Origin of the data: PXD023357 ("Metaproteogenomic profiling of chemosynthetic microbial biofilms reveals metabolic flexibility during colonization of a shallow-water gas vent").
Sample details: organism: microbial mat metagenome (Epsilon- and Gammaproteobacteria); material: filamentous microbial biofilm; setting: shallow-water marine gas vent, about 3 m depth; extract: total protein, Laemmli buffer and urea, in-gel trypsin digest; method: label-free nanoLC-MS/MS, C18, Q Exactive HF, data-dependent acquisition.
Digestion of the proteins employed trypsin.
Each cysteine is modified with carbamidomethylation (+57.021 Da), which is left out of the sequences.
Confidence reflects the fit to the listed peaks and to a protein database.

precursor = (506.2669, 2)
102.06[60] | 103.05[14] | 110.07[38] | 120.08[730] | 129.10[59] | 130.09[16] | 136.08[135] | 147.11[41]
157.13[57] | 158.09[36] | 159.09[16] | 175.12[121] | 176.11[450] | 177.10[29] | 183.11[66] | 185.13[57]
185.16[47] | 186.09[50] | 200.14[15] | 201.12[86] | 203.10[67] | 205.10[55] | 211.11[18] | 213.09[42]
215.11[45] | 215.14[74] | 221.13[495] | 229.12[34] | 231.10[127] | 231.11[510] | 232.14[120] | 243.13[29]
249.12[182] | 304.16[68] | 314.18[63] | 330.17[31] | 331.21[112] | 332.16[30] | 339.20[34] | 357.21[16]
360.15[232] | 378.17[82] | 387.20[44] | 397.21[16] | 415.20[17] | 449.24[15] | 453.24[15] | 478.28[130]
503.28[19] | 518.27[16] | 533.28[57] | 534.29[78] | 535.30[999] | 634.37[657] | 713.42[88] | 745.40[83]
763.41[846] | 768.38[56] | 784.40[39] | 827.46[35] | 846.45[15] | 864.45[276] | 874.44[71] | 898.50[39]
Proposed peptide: FTEVGFVGR, probability 0.99
Modified residues: none
Chemical formula: C47H70N12O13
Matched intensity: 78%
Observed mass: 1010.519 Da
Residues whose order the peaks leave open: none
Annotation:
102.06[60] imm. E | 103.05[14] unknown | 110.07[38] unknown | 120.08[730] imm. F | 129.10[59] unknown | 130.09[16] unknown | 136.08[135] unknown | 147.11[41] unknown
157.13[57] unknown | 158.09[36] y1-NH3+ | 159.09[16] unknown | 175.12[121] y1+ | 176.11[450] unknown | 177.10[29] int. GF-CO | 183.11[66] unknown | 185.13[57] unknown
185.16[47] unknown | 186.09[50] unknown | 200.14[15] unknown | 201.12[86] int. EV-CO | 203.10[67] int. TE-CO | 205.10[55] int. GF | 211.11[18] int. EV-H2O | 213.09[42] int. TE-H2O
215.11[45] y2-NH3+ | 215.14[74] unknown | 221.13[495] a2+ | 229.12[34] int. EV | 231.10[127] int. TE | 231.11[510] b2-H2O+ | 232.14[120] y2+ | 243.13[29] unknown
249.12[182] b2+ | 304.16[68] int. VGF | 314.18[63] y3-NH3+ | 330.17[31] int. TEV | 331.21[112] y3+ | 332.16[30] unknown | 339.20[34] unknown | 357.21[16] unknown
360.15[232] b3-H2O+ | 378.17[82] b3+ | 387.20[44] unknown | 397.21[16] unknown | 415.20[17] unknown | 449.24[15] unknown | 453.24[15] unknown | 478.28[130] y4+
503.28[19] unknown | 518.27[16] y5-NH3+ | 533.28[57] unknown | 534.29[78] unknown | 535.30[999] y5+ | 634.37[657] y6+ | 713.42[88] unknown | 745.40[83] y7-H2O+
763.41[846] y7+ | 768.38[56] unknown | 784.40[39] unknown | 827.46[35] unknown | 846.45[15] y8-H2O+ | 864.45[276] y8+ | 874.44[71] unknown | 898.50[39] unknown